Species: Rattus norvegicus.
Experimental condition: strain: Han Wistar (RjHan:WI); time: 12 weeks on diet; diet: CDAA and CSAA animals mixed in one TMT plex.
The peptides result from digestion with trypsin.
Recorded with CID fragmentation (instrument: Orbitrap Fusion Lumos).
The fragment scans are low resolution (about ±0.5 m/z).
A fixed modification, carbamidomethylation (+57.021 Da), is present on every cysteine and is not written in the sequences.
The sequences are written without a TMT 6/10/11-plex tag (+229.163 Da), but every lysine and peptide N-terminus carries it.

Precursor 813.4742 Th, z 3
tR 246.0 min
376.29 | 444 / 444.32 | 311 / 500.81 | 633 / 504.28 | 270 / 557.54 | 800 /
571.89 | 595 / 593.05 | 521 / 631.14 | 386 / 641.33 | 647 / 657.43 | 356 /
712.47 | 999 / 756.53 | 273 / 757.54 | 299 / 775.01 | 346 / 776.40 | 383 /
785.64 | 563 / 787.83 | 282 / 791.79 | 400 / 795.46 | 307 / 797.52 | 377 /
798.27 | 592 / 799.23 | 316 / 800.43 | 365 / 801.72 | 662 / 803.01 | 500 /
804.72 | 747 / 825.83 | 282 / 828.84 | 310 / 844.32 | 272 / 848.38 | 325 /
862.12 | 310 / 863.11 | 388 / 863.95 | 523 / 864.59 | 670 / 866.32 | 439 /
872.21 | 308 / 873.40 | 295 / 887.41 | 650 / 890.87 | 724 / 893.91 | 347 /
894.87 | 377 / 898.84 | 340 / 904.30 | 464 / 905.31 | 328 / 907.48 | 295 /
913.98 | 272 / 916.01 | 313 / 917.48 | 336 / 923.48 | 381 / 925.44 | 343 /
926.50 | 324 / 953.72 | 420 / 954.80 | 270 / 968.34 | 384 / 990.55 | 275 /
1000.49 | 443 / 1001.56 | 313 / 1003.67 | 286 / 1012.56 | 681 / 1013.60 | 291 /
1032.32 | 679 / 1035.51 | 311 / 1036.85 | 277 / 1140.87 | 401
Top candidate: LTQLAMLLAEISNVAHQK (prob. 99%)
Error: -5.1 ppm | Share of listed intensity explained: 34% | Bond coverage: 12 of 17 | Organism: Rattus norvegicus | Observed mass: 2437.401 Da
Annotated peaks:
376.29 | 444 = y1 / 444.32 | 311 = b2 / 500.81 | 633 = ? / 504.28 | 270 = y2 / 557.54 | 800 = ? /
571.89 | 595 = ? / 593.05 | 521 = b9^2+ / 631.14 | 386 = ? / 641.33 | 647 = y3 / 657.43 | 356 = b10^2+ /
712.47 | 999 = y4 / 756.53 | 273 = b5 / 757.54 | 299 = b12^2+ / 775.01 | 346 = ? / 776.40 | 383 = y12^2+ /
785.64 | 563 = ? / 787.83 | 282 = ? / 791.79 | 400 = ? / 795.46 | 307 = ? / 797.52 | 377 = ? /
798.27 | 592 = ? / 799.23 | 316 = ? / 800.43 | 365 = ? / 801.72 | 662 = ? / 803.01 | 500 = ? /
804.72 | 747 = ? / 825.83 | 282 = ? / 828.84 | 310 = ? / 844.32 | 272 = ? / 848.38 | 325 = ? /
862.12 | 310 = ? / 863.11 | 388 = ? / 863.95 | 523 = b14^2+ / 864.59 | 670 = ? / 866.32 | 439 = ? /
872.21 | 308 = ? / 873.40 | 295 = ? / 887.41 | 650 = b6 / 890.87 | 724 = ? / 893.91 | 347 = ? /
894.87 | 377 = ? / 898.84 | 340 = ? / 904.30 | 464 = ? / 905.31 | 328 = ? / 907.48 | 295 = y6-H2O /
913.98 | 272 = ? / 916.01 | 313 = ? / 917.48 | 336 = ? / 923.48 | 381 = ? / 925.44 | 343 = y6 /
926.50 | 324 = ? / 953.72 | 420 = ? / 954.80 | 270 = ? / 968.34 | 384 = b16^2+ / 990.55 | 275 = ? /
1000.49 | 443 = b7 / 1001.56 | 313 = b7 isotope / 1003.67 | 286 = ? / 1012.56 | 681 = y7 / 1013.60 | 291 = y7 isotope /
1032.32 | 679 = b17^2+ / 1035.51 | 311 = ? / 1036.85 | 277 = ? / 1140.87 | 401 = ?